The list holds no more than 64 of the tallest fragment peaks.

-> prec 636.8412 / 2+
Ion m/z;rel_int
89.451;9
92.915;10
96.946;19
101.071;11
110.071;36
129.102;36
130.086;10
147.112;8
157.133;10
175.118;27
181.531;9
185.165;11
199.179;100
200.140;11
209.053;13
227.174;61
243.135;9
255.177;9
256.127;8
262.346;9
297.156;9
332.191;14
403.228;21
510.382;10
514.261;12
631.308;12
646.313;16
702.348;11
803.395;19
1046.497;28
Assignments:
y1 +K: 147.112
y3 +NA: 332.191
y4 +A: 403.228
y6 +DQ: 646.313
y10: 1046.497
b2 +IL: 227.174
y1-H2O: 129.102
y1-NH3: 130.086
y2-H2O: 200.140
y5-NH3: 514.261
a2: 199.179
imm. Q: 101.071
What it could be:
#1 ILADTLDQANAK, probability 0.90
Precursor mass error: -3.4 ppm | Measured neutral mass: 1271.668 Da | Residues the ladder does not order: A3-L6, D7-Q8, N10-A11

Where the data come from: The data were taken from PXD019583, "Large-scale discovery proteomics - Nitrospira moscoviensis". Sample from Nitrospira moscoviensis. Experimental condition: run type: fraction series; strain: M-1; genome: NZ_CP011801.1; material: cells; medium: NOB mineral salts medium with nitrite; setting: membrane bioreactor, steady state; extract: soluble protein fraction, high pH reversed-phase fractionated; fraction: high pH fraction 4. The proteins were cleaved with trypsin. Acquisition was done on Q Exactive.